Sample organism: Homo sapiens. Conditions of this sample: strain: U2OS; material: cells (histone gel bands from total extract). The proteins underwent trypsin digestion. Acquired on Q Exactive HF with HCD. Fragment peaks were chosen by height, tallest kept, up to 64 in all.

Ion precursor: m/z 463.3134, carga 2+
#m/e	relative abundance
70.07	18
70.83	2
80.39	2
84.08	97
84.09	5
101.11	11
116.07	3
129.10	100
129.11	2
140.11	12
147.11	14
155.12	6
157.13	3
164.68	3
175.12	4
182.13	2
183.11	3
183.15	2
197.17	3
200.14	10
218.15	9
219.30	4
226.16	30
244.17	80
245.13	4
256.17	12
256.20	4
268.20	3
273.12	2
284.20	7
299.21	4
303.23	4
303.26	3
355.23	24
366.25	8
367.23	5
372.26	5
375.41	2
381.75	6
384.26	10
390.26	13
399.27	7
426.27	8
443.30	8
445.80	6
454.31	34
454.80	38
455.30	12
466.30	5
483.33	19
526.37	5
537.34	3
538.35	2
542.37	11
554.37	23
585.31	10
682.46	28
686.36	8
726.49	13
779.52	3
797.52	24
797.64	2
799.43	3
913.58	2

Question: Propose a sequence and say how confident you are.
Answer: KPKTVKPK [high]

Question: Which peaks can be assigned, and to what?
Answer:
| m/z | ion |
|---|---|
| 129.10 | y1-H2O |
| 84.08 | K-NH3 immonium |
| 244.17 | y2 |
| 454.80 | prec-NH3 2+ |
| 454.31 | prec-H2O 2+ |
| 226.16 | b2 |
| 682.46 | b6 |
| 355.23 | y3-NH3 |
| 797.52 | y7 |
| 554.37 | b5 |
| 70.07 | P immonium |
| 147.11 | y1 |
| 390.26 | b7 2+ |
| 455.30 | b4 |
| 101.11 | a1 |
| 426.27 | internal-PKTV |
| 399.27 | y7 2+ |
| 381.75 | b7-NH3 2+ |
| 526.37 | a5 |
| 372.26 | y3 |
| 779.52 | b7 |
| 537.34 | b5-NH3 |

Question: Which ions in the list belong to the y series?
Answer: y1, y2, y3 and y7.